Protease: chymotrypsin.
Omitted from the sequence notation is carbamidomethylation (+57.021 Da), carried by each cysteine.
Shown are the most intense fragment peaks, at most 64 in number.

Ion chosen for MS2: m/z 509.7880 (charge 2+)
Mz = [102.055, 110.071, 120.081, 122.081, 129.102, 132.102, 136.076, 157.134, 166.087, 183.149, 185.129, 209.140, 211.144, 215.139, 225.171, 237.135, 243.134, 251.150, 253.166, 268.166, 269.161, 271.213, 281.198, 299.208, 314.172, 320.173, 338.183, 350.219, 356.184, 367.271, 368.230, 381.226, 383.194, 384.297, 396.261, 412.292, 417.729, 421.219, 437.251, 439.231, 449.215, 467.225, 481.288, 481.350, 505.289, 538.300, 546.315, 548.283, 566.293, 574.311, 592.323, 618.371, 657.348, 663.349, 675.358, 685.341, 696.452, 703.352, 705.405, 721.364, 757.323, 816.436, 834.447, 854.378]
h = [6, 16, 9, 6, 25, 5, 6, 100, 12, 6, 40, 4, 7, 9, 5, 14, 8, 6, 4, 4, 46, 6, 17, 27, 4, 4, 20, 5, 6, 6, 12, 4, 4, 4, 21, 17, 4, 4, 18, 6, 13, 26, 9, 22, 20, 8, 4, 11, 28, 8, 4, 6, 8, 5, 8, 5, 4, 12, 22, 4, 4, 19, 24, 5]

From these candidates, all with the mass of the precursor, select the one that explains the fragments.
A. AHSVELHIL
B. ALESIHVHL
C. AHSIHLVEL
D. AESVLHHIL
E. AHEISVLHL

Best fit: B
How many b and y ions does each candidate match? 1 for A, 10 for B, 1 for C, 1 for D and 2 for E.

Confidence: 99%
Assigned peaks: 102.055 [imm. E], 110.071 [imm. H], 132.102 [y_1], 157.134 [a_2], 185.129 [b_2], 251.150 [y_2-H2O], 269.161 [y_2], 314.172 [b_3], 320.173 [int. SIH-H2O], 338.183 [int. SIH], 350.219 [y_3-H2O], 368.230 [y_3], 383.194 [b_4-H2O], 417.729 [y_7²⁺], 437.251 [int. SIHV], 467.225 [int. ESIH], 505.289 [y_4], 618.371 [y_5], 705.405 [y_6], 816.436 [y_7-H2O], 834.447 [y_7]